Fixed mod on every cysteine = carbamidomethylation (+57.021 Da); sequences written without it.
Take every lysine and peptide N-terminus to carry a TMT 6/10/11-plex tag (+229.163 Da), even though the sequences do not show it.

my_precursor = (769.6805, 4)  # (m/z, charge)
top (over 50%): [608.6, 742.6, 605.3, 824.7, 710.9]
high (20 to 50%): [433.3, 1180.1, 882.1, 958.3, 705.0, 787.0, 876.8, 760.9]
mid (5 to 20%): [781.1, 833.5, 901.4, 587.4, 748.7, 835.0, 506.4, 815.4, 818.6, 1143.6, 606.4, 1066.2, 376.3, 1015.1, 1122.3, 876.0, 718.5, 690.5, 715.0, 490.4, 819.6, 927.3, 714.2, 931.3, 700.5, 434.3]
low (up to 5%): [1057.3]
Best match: YLPSPAKPDPNLYNTLDLN[Deamidated]GGK
Confidence in the match: confident, 98%
Modified residues: deamidation on N19 | Molecular formula: C132[13C]12H226N29[15N]3O41 | Precursor error: +1.0 ppm | Explained intensity: 52% | Bonds covered: 12 of 21 | From protein: Band 3 anion transport protein (Slc4a1, P04919) | Taxon: Mus musculus
Peak identities: 376.3 y1 | 433.3 y2 | 490.4 y3 | 605.3 y4 | 718.5 y5 | 833.5 y6 | 931.3 y15++ | 506.4 b2 | 690.5 b4 | 608.6 b7++ | 876.8 b12++ | 958.3 b13++ | 1015.1 b14++ | 1122.3 b16++ | 1180.1 b17++ | 587.4 y4-H2O | 700.5 y5-H2O | 815.4 y6-H2O | 1143.6 y9-H2O | 434.3 y2 iso1 | 606.4 y4 iso1

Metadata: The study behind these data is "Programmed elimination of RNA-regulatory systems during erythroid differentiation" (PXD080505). The study's record names Homo sapiens and Mus musculus. Sample conditions: material: sorted blood reticulocytes; method: TMT multiplexed, SPS-MS3 with FAIMS; fraction: BPRP fraction 12. Proteolytic enzyme: trypsin. Fragmentation: CID. Fragments were measured at unit resolution, so match them within 0.5 m/z.